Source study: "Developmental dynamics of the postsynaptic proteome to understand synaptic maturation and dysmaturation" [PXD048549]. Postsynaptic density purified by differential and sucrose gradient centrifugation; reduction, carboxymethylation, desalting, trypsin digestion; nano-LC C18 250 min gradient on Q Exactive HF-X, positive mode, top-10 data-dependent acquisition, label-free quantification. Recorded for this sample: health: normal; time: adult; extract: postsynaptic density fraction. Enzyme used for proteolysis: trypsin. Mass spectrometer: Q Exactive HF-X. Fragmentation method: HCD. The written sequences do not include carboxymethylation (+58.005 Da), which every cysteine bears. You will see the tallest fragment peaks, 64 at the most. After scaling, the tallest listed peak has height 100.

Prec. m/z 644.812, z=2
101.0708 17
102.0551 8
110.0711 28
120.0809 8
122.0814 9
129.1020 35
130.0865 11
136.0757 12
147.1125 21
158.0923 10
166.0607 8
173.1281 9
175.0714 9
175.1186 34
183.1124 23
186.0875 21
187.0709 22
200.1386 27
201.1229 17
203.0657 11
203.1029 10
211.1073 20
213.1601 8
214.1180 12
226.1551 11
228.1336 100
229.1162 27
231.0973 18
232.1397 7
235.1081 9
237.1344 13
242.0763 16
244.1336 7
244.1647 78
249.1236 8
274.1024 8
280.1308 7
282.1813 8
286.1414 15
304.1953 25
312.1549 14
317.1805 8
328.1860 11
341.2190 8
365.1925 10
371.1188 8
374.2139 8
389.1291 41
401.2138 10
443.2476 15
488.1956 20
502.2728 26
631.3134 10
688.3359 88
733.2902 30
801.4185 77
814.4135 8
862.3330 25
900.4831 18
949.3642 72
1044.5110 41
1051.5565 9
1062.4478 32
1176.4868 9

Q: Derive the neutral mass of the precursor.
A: Computed: 1287.609 Da. Method: (m/z − 1.00728) × 2.

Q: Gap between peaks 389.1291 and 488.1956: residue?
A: gap=99.0665; residue=valine (V); residue mass=99.0684

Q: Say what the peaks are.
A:
* 175.12 = y1
* 232.14 = y2
* 374.21 = y4
* 502.27 = y6
* 631.31 = y7
* 688.34 = y8
* 801.42 = y9
* 401.21 = y9++
* 900.48 = y10
* 203.07 = b2
* 389.13 = b4
* 488.20 = b5
* 158.09 = y1-NH3
* 242.08 = b3-H2O
* 371.12 = b4-H2O
* 175.07 = a2
* 214.12 = internal-AAA
* 274.10 = internal-SGE
* 286.14 = internal-GEV
* 102.06 = E immonium

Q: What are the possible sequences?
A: DSGEVLGEGAAAGR (0.99)
Further peaks fit a co-eluting peptide: INISEGNCPER [z=2] - b2 228.13, b3 341.22, y6 733.29, y7 862.33, y8 949.36, y9 1062.45, y10 1176.49